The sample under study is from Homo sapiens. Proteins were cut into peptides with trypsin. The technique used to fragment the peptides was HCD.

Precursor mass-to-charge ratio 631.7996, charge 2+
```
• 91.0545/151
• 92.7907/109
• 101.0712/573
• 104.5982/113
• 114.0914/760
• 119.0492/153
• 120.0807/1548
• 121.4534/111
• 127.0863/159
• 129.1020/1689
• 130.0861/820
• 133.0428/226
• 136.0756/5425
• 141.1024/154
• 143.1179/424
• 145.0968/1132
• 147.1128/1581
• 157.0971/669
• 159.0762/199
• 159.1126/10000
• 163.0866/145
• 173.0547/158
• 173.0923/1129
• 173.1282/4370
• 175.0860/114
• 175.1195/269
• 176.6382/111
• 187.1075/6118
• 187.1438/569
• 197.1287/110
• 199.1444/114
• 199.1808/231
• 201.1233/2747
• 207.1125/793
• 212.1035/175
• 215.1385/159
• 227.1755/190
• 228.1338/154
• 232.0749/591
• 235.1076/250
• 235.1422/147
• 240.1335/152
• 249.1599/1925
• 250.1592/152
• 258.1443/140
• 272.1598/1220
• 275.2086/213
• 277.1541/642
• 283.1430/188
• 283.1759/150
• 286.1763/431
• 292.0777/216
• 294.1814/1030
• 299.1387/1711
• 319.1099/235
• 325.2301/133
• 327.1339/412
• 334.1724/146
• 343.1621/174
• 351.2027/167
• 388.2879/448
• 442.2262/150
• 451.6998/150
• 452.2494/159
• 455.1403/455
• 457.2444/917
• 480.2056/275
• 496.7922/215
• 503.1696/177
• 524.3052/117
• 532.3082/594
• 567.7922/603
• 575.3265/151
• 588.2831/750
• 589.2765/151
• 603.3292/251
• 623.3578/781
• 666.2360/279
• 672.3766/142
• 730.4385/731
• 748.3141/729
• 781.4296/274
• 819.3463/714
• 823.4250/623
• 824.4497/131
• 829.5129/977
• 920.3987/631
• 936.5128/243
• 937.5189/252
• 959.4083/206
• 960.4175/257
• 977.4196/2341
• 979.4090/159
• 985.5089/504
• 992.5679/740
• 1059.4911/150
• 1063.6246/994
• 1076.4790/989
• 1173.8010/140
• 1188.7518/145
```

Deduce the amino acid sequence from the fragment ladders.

For precursor m/z 631.7996 and charge 2+: neutral mass 1261.585 Da.

y ladder as read from the C-terminus, with water plus a proton (19.018) as the base:
y1 147.1128: +128.0950 = K
y2 294.1814: +147.0686 = F
y3 457.2444: +163.0630 = Y
y4 588.2831: +131.0387 = M
y5 748.3141: +160.0310 = C(+57.02)
y6 819.3463: +71.0322 = A
y7 920.3987: +101.0524 = T
y8 977.4196: +57.0209 = G
y9 1076.4790: +99.0594 = V
Spacing between the final y ion and MH+: 186.11 = a mass that would fit S + V

b ions: N-terminus first, starting mass one proton (1.007):
b2 187.1075: +186.1002 = a mass that would fit S + V
b3 286.1763: +99.0688 = V

That gives (186.1002 Da)VGTAC[Carbamidomethyl]MYFK; these steps do not settle the rest.

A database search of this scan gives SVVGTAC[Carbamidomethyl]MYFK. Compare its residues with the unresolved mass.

186.1002 Da is SV, whose residues add up to 186.100.
The whole peptide comes to 1261.584 Da, against 1261.585 measured.

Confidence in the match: very high, 99%
Peak identities:
120.0807  F immonium
129.1020  y1-H2O
130.0861  y1-NH3
133.0428  C(cam) immonium
136.0756  Y immonium
145.0968  TA-CO internal
147.1128  y1
157.0971  VG internal
159.0762  GT internal
159.1126  a2
173.0923  TA internal
187.1075  b2
199.1444  VV internal
232.0749  AC[Carbamidomethyl] internal
240.1335  VGT-H2O internal
258.1443  VGT internal
277.1541  y2-NH3
286.1763  b3
292.0777  C[Carbamidomethyl]M internal
294.1814  y2
451.6998  y7-H2O²⁺
455.1403  C[Carbamidomethyl]MY internal
457.2444  y3
480.2056  y8-H2O²⁺
588.2831  y4
748.3141  y5
819.3463  y6
920.3987  y7
959.4083  y8-H2O
977.4196  y8
1076.4790  y9